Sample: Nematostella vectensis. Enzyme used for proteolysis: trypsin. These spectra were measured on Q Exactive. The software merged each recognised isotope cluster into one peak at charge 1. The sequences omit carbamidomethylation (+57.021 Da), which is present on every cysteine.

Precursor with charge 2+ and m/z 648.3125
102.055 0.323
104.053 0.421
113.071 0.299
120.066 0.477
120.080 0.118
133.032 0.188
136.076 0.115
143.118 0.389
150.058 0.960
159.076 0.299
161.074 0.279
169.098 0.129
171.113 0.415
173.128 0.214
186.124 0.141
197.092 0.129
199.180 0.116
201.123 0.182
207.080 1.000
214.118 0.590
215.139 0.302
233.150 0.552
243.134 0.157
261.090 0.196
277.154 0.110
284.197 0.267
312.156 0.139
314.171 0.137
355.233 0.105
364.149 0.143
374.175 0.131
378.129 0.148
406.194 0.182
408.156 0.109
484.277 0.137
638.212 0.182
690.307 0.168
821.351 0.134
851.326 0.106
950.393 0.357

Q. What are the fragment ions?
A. 102.055 y1-H2O | 104.053 Imm-M | 120.066 y1 | 120.080 Imm-F | 186.124 a2 | 197.092 b2-NH3 | 214.118 b2 | 215.139 y2-H2O | 233.150 y2 | 374.175 internal MEI | 378.129 internal DDF | 408.156 internal FME | 690.307 b6 | 821.351 b7 | 950.393 b8

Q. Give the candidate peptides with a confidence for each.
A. VNVDDFMEILT [high]

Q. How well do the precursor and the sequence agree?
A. Referenced to the computed m/z of 648.3130, the error is -0.8 ppm.

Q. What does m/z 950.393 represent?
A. The peak at m/z 950.393 is b8: the first 8 residues (VNVDDFME), charge 1+.

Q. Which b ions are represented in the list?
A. b2, b6, b7 and b8.

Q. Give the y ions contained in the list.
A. y1 and y2.